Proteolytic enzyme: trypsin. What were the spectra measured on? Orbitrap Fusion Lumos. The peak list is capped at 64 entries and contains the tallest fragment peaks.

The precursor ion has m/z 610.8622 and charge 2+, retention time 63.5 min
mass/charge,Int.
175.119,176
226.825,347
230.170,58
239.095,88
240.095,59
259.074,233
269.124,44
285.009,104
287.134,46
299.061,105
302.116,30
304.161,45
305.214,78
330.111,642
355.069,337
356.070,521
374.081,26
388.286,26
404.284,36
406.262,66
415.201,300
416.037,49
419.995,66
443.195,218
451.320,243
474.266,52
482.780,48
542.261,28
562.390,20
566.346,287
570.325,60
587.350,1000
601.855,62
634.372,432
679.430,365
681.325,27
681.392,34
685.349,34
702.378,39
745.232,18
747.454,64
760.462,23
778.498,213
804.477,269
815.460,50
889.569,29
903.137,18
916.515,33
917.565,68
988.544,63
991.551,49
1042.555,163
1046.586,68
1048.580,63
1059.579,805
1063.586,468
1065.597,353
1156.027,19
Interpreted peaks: y5 (587.35), b3 (634.37), b5 (804.48), y1 (175.12), cleaved tag (305.21), b6 (917.57), b1 (406.26), b4 (747.45), parent-18^2 (601.86), y5-17 (570.33), y4 (474.27), y7 (815.46), y2-17 (287.13), y2 (304.16), y6 (702.38), y6-17 (685.35), a6 (889.57)
Likeliest peptide: (+304.21)-TIDLGLER
Assignment confidence: very high
Modifications: a TMTpro tag on the N-terminus
Elemental formula: C47[13C]7H94N12[15N]2O17
Mass error: +0.1 ppm
Share of listed intensity explained: 28%
Cleavages seen: 7 of 7
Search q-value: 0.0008
Order not fixed by the main ion series: none